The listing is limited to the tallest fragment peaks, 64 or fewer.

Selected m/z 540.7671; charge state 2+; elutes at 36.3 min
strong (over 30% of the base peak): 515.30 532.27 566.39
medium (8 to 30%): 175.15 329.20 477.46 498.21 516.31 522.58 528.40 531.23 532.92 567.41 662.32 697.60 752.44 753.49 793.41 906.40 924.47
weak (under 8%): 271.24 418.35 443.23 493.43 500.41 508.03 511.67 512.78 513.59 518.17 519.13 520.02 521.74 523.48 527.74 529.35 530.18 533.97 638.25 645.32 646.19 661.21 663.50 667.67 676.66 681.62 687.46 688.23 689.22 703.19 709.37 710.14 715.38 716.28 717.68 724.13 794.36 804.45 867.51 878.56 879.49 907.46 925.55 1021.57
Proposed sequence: RGDADFMIR
Certainty: 99%
Could also be: n/a
Mods: none
Elemental formula: C45H73N15O14S
Theoretical neutral mass: 1079.5182 Da
Precursor mass error: +1.3 ppm
Bonds covered: 7 of 8
Neutral mass: 1079.520 Da
Identified fragments: 175.15 y1, 271.24 y2-NH3, 329.20 b3, 498.21 b5-NH3, 515.30 b5, 516.31 b5 13C, 566.39 y4, 567.41 y4 13C, 645.32 b6-NH3, 662.32 b6, 663.50 b6 13C, 752.44 y6, 753.49 y6 13C, 793.41 b7, 794.36 b7 13C, 867.51 y7, 906.40 b8, 924.47 y8, 925.55 y8 13C

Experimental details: The material is from Magallana gigas. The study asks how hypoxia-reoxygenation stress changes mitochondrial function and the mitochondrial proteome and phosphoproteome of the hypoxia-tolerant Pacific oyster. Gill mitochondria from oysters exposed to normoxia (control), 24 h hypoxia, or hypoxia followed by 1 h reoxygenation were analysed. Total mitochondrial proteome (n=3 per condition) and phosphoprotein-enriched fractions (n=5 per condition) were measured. The sample: material: gill mitochondria. The peptides result from digestion with trypsin. Fragmentation by CID. Fragment tolerance: 0.5 m/z.